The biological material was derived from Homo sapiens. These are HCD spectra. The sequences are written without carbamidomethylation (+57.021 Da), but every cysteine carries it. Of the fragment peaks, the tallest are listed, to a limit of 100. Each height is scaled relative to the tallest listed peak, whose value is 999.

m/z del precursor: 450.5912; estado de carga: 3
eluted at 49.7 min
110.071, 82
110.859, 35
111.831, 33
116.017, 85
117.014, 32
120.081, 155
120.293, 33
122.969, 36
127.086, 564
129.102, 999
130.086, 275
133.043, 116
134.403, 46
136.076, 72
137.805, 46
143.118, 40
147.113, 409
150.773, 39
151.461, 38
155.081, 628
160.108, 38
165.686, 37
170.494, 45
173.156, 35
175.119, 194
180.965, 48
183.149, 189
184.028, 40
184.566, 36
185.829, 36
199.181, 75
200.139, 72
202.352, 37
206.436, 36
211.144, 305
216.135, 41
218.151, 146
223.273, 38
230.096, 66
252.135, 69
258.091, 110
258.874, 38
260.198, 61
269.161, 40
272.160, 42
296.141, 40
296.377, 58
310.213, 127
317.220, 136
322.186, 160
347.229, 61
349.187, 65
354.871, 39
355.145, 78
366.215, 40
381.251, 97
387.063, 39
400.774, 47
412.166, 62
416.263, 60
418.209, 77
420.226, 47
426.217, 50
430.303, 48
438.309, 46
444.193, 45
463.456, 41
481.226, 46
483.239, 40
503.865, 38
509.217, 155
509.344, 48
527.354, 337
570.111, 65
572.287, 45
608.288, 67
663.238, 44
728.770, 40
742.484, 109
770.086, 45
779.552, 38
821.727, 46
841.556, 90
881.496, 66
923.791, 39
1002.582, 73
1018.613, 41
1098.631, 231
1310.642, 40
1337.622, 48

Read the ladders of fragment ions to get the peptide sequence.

For the precursor at m/z 450.5912 in charge state 3+, the neutral mass is 1348.752 Da.

y series from the C-terminal end, starting value H2O + H+ (19.018):
y1 147.113: +128.095 = K
y2 218.151: +71.038 = A
y3 317.220: +99.069 = V
y4 430.303: +113.083 = L/I
y5 527.354: +97.051 = P
y7 742.484: +215.130 = a gap that may be K + S (this step gives no order)
y8 841.556: +99.072 = V
y10 1098.631: +257.075 = a gap that may be C(+57.02) + P (this step gives no order)
From: last y ion; to: whole peptide (MH+); difference: 251.13 = an unresolved gap

b ions: N-terminus first, starting mass one proton (1.007):
b2 155.081: +154.074 = a gap that may be G + P (this step gives no order)
b3 252.135: +97.054 = P
b4 349.187: +97.052 = P
b5 509.217: +160.030 = C(+57.02)
b6 608.288: +99.071 = V

Putting the steps together: (154.074 Da)PPCV(215.130 Da)PLVAK. This is not a full sequence. Read L as L or I.

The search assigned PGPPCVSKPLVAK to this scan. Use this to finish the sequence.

154.074: PG, 154.074 by calculation
215.130: SK, 215.127 by calculation
The whole peptide comes to 1348.754 Da, against 1348.752 measured.

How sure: very high, 99%
Assignments: {"129.102": "y1-H2O", "155.081": "b2", "127.086": "a2", "147.113": "y1", "527.354": "y5", "130.086": "y1-NH3", "1098.631": "y10", "509.217": "b5", "218.151": "y2", "317.220": "y3", "310.213": "int(PLV)", "133.043": "C(cam) immonium", "742.484": "y7", "381.251": "int(PLVA)", "841.556": "y8", "355.145": "int(PPC)", "200.139": "y2-H2O", "252.135": "b3", "608.288": "b6", "349.187": "b4", "412.166": "int(GPPC)", "430.303": "y4", "438.309": "int(KPLV)", "481.226": "a5", "572.287": "int(PCVSK)", "444.193": "int(PCVS)"}